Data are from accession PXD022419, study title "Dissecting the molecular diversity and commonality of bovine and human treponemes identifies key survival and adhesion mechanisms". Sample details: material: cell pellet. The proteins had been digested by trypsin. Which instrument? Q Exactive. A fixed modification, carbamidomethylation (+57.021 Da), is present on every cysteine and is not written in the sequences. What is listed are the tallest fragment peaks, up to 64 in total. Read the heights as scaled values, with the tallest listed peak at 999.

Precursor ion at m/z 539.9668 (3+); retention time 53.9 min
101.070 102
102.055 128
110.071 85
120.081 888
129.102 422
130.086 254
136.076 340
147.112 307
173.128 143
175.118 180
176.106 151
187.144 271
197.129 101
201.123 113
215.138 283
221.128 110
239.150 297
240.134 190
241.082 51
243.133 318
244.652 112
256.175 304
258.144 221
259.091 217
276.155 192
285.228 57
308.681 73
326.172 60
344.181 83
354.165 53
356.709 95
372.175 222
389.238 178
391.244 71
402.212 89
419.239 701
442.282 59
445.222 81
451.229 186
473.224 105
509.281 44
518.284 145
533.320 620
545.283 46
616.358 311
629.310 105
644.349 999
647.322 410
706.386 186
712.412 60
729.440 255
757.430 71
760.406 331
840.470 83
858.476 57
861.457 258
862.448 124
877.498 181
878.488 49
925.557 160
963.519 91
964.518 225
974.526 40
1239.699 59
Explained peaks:
147.112: y1
276.155: y2
389.238: y3
518.284: y4
647.322: y5
760.406: y6
861.457: y7
256.175: b2
419.239: b3
644.349: b5
757.430: b6
858.476: b7
129.102: y1-H2O
130.086: y1-NH3
258.144: y2-H2O
629.310: y5-H2O
239.150: b2-NH3
120.081: b2-NH3++
402.212: b3-NH3
840.470: b7-H2O
391.244: a3
616.358: a5
729.440: a6
187.144: int LT-CO
197.129: int LT-H2O
215.138: int LT
241.082: int EE-H2O
243.133: int LE
259.091: int EE
326.172: int TLE-H2O
344.181: int TLE
354.165: int LEE-H2O
372.175: int LEE
473.224: int TLEE
545.283: int RYPQ
101.070: immonium Q
102.055: immonium E
136.076: immonium Y
Sequence: VRYPQLTLEELEK (0.99)
Chemical formula: C73H120N18O23 | Share of listed intensity explained: 73% | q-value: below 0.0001 | From protein: Carbamoyltransferase YgeW (HMPREF9195_00459, A0AA87TH88) | Position in protein: 378-390 | Precursor neutral mass: 1616.879 Da | Residues the ladder does not order: V1-R2, P4-Q5